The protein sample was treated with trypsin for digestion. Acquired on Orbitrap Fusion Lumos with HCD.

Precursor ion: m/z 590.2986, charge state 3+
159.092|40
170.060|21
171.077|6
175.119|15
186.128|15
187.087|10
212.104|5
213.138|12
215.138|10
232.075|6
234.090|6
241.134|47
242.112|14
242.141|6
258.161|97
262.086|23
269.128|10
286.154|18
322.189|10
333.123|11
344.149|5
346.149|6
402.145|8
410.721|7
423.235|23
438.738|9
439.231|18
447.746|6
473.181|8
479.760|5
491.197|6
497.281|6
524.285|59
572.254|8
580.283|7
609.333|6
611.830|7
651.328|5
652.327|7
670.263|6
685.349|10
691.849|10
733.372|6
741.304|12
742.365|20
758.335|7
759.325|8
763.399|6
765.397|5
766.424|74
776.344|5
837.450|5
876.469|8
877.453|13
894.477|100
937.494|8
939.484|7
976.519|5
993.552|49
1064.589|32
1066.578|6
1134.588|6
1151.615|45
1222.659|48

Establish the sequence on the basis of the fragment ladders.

In neutral form, the 3+ precursor at m/z 590.2986 has a mass of 1767.874 Da.

y series, read from the C-terminus, beginning at water plus a proton (19.018):
y1 175.119: +156.101 = R
y2 322.189: +147.070 = F
y3 423.235: +101.046 = T
y4 524.285: +101.050 = T
y? 766.424: +242.139 = a gap consistent with E + L/I, or K + N
y? 894.477: +128.053 = Q
y? 993.552: +99.075 = V
y? 1064.589: +71.037 = A
y? 1151.615: +87.026 = S
y? 1222.659: +71.044 = A
Taking the last y ion from MH+ leaves 546.22 = a gap, left open

Beginning at a proton (1.007), read the b ions from the N-terminus:
b2 286.154: +285.147 = a gap consistent with E + R, or V + W
b? 776.344: +490.190 = a gap, left open

Across the two ladders, b 286.154 to the complement of y 1222.659: 261.08 = a gap consistent with C(+57.02) + T, or M(+15.99) + N

Together the steps give <285.147><261.08>ASAVQ<242.139>TTFR, with each open stretch written as its mass.

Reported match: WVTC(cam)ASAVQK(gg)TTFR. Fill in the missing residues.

285.147: WV, 285.148 by calculation
261.08: TC(cam), 261.078 by calculation
242.139: K(gg), 242.138 by calculation
Calculated mass 1767.873 Da; observed 1767.874 Da.

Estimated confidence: very strong
Peaks accounted for:
| m/z | ion |
|---|---|
| 894.477 | y6+ |
| 258.161 | a2+ |
| 766.424 | y5+ |
| 524.285 | y4+ |
| 993.552 | y7+ |
| 1222.659 | y10+ |
| 1151.615 | y9+ |
| 159.092 | immonium W |
| 1064.589 | y8+ |
| 423.235 | y3+ |
| 262.086 | internal TC(cam) |
| 742.365 | y12++ |
| 439.231 | y6-NH3++ |
| 286.154 | b2+ |
| 175.119 | y1+ |
| 877.453 | y6-NH3+ |
| 333.123 | internal TC(cam)A |
| 691.849 | y11++ |
| 322.189 | y2+ |
| 438.738 | y6-H2O++ |
| 876.469 | y6-H2O+ |
| 611.830 | y10++ |
| 758.335 | b7-H2O+ |
| 497.281 | y7++ |
| 1134.588 | y9-NH3+ |
| 447.746 | y6++ |
| 232.075 | internal C(cam)A |
| 733.372 | y12-H2O++ |
| 234.090 | internal TC(cam)-CO |
| 776.344 | b7+ |
| 976.519 | y7-NH3+ |